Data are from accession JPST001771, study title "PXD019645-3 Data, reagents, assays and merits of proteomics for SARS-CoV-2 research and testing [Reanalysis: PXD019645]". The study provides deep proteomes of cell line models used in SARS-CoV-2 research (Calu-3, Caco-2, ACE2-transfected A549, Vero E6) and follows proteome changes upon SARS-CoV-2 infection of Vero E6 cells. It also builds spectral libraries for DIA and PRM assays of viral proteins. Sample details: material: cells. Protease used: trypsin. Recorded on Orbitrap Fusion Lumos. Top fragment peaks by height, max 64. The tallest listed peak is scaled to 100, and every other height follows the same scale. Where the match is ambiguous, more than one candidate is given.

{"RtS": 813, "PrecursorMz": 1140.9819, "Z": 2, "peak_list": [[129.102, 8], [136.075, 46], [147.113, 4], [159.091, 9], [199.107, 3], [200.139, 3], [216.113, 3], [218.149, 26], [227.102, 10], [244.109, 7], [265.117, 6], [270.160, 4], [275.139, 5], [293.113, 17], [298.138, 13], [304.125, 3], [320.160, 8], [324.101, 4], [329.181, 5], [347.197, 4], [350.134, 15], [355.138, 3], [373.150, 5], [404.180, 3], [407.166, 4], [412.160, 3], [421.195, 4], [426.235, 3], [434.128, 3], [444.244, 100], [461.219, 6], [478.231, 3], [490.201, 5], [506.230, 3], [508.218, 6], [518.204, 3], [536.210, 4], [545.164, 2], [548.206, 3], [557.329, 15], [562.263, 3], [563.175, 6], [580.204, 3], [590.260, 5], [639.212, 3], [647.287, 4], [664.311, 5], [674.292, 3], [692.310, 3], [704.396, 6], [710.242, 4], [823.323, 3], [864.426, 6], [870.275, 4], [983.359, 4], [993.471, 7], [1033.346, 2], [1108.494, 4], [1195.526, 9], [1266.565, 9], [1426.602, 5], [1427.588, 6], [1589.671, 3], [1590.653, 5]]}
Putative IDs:
#1 GVYEGWYC(+57.02)ASDEC(+57.02)FLPEAK (secure, 99%)
PTMs: carbamidomethylation on C8 and carbamidomethylation on C13; Precursor mass error: -0.5 ppm; Backbone bonds with an ion: 14 of 18; Observed mass: 2279.949 Da; Residues the ladder does not order: G1-Y3, E4-W6
Explained peaks: y4+ (444.244), Imm-Y (136.075), y2+ (218.149), internal YE (293.113), y5+ (557.329), internal YEG (350.134), internal PEA (298.138), internal PE (227.102), y11+ (1266.565), y10+ (1195.526), Imm-W (159.091), a2+ (129.102), b3+ (320.160), internal GW (244.109), y8+ (993.471), y7+ (864.426), y6+ (704.396), internal YE-CO (265.117), internal EGW (373.150), y12+ (1426.602), y3-H2O+ (329.181), a6+ (664.311), internal YEGW (536.210), y3+ (347.197), y1+ (147.113), internal YC(+57.02) (324.101), y9+ (1108.494), y4-H2O+ (426.235), b6+ (692.310), y2-H2O+ (200.139), y13+ (1589.671), internal PE-CO (199.107), internal GW-CO (216.113), internal EGW-H2O (355.138), b6-H2O+ (674.292)